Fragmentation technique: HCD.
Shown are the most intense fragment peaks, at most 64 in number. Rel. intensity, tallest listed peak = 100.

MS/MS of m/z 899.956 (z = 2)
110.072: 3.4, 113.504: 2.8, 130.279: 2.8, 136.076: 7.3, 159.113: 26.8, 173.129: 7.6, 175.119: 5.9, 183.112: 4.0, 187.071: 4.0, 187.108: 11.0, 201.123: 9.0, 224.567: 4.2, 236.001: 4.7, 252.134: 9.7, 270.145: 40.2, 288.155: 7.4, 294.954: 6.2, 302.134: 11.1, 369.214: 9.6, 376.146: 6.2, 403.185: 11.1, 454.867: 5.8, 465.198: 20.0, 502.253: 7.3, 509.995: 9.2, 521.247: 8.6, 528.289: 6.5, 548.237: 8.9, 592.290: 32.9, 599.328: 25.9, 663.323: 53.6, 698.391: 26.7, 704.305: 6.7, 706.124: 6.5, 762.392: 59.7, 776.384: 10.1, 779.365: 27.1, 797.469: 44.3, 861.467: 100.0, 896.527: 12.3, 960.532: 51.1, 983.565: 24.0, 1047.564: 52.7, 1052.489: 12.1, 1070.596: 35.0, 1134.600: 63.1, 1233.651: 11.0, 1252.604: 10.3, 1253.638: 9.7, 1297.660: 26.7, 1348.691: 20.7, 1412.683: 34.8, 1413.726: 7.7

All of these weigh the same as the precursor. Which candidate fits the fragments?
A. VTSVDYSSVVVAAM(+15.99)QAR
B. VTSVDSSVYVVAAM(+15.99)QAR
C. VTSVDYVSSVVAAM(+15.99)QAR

A, VTSVDYSSVVVAAM(+15.99)QAR. Matches among the b and y ions: 14 for A, 11 for B and 12 for C.

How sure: 99%
Matched peaks:
ion	m/z
y1	175.12
y4	521.25
y5	592.29
y6	663.32
y7	762.39
y8	861.47
y9	960.53
y10	1047.56
y11	1134.60
y12	1297.66
y13	1412.68
b2	201.12
b3	288.16
b5	502.25
y5-CH4SO	528.29
y6-CH4SO	599.33
y7-CH4SO	698.39
y8-CH4SO	797.47
y9-CH4SO	896.53
y10-CH4SO	983.57
y11-CH4SO	1070.60
y13-CH4SO	1348.69
b2-H2O	183.11
b3-H2O	270.15
b4-H2O	369.21
a2	173.13
internal SV-CO	159.11
internal SV	187.11
internal SVD	302.13
internal TSVD	403.19
internal SVDY	465.20
immonium Y	136.08